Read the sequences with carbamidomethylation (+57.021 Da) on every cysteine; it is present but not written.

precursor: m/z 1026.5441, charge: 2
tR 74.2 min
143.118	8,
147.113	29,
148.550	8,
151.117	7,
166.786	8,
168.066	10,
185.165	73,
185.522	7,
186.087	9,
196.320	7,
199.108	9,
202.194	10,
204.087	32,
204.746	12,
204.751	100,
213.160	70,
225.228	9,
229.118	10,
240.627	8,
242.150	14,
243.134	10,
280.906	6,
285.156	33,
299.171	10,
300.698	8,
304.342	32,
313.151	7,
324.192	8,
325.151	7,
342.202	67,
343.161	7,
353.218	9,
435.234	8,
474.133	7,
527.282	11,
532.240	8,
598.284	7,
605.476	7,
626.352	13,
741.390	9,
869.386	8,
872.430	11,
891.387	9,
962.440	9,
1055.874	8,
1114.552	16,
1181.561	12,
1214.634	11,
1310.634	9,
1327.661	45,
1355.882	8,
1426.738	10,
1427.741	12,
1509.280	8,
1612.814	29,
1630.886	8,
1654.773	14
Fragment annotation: 147.11 -> y1 +K, 741.39 -> y7, 872.43 -> y8 +M, 1114.55 -> y10 +EL, 1327.66 -> y12 +NV, 1426.74 -> y13 +V, 213.16 -> b2 +VI, 342.20 -> b3 +E, 626.35 -> b6 +VNA, 1310.63 -> y12-NH3, 324.19 -> b3-H2O, 185.17 -> a2, 285.16 -> VNA internal, 325.15 -> EVN-H2O internal, 343.16 -> EVN internal, 1427.74 -> y13 iso1
First choice: VIEVNAVNVELMSHGDVVK (90%)
Mods: none
Intensity explained: 44%
Bonds covered: 8 of 18

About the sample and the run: Proteolysis: trypsin. Instrument | Q Exactive.